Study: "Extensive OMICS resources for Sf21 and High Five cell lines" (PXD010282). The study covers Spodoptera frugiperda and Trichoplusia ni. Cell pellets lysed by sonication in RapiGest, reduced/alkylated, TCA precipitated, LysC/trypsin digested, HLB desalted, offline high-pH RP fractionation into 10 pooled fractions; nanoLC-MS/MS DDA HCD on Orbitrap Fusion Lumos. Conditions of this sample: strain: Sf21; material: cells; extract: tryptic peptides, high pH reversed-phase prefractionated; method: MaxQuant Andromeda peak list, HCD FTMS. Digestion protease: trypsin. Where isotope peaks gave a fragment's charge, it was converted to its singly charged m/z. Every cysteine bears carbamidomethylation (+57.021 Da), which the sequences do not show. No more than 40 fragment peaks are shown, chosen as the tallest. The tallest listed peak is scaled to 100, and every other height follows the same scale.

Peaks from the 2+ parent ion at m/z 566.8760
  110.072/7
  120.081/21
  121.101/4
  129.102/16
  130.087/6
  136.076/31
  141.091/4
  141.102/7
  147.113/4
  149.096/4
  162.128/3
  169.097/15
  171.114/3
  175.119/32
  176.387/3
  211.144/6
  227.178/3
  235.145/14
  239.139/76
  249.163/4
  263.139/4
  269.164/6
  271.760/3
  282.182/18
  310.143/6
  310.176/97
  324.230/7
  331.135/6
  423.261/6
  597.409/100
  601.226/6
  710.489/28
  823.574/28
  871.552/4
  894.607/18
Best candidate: (+27.99)-LPALLPILVR
Est. probability: 85%
Modifications: formylation on the N-terminus | Calculated mass: 1131.7380 Da | Precursor error: -0.5 ppm | Intensity explained: 73% | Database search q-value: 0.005
Fragment annotation: 175.12 is y1 | 597.41 is y5 | 710.49 is y6 | 823.57 is y7 | 894.61 is y8 | 239.14 is b2 | 310.18 is b3 | 423.26 is b4 | 211.14 is a2 | 282.18 is a3 | 141.10 is int(PA-CO) | 169.10 is int(PA) | 324.23 is int(LLP)